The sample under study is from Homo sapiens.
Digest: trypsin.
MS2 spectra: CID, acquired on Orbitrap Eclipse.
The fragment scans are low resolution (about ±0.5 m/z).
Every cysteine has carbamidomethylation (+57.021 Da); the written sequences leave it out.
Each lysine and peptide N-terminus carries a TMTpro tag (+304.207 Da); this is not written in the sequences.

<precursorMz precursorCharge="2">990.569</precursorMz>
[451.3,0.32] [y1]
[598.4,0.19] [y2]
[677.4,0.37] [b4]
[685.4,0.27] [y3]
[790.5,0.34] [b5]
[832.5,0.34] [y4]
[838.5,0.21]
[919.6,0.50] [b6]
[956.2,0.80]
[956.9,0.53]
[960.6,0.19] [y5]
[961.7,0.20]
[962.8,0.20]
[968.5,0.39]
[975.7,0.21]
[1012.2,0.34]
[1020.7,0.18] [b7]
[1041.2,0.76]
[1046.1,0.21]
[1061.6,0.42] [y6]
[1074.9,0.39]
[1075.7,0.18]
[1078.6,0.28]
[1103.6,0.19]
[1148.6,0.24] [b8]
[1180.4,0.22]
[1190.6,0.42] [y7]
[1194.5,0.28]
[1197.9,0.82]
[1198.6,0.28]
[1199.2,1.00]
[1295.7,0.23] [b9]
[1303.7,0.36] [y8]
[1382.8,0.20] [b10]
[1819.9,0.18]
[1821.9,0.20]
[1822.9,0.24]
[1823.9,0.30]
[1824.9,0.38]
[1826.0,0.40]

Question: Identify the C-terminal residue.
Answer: K = lysine.

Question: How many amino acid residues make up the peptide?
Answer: The peptide is 12 residues long.

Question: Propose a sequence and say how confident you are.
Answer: TTGIIETQFSFK - secure, 99%

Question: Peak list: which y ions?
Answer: y1, y2, y3, y4, y5, y6, y7 and y8.

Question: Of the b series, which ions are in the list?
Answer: b4, b5, b6, b7, b8, b9 and b10.

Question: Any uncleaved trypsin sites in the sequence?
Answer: None were missed.

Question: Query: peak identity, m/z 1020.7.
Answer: The ion at m/z 1020.7 is b7, corresponding to the first 7 residues (TTGIIET), charge 1+.